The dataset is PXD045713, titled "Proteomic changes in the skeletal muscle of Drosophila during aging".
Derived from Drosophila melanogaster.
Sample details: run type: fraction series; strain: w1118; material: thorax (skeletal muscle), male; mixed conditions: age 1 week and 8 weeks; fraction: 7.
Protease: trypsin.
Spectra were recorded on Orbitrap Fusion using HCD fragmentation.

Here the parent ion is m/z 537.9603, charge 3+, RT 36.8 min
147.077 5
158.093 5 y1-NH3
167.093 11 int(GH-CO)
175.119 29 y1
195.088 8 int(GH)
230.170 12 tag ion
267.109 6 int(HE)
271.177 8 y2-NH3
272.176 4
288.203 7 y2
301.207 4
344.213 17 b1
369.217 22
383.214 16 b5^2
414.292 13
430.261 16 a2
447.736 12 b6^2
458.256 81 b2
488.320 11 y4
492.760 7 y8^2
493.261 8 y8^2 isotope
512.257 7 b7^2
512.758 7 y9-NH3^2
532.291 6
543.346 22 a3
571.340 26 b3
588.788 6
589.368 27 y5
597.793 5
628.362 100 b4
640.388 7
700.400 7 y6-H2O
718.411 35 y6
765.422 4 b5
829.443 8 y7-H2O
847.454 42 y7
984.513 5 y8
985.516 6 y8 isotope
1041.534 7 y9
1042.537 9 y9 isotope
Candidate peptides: {"[TMT6plex]-NNIGHEETSLLR": "99%"}
Modifications: a TMT 6/10/11-plex tag on the N-terminus | Chemical formula: C65[13C]4H115N20[15N]O23 | Precursor mass error: +0.7 ppm | Bond coverage: 10 of 11 | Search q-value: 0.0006 | Species: Drosophila melanogaster | Measured neutral mass: 1610.859 Da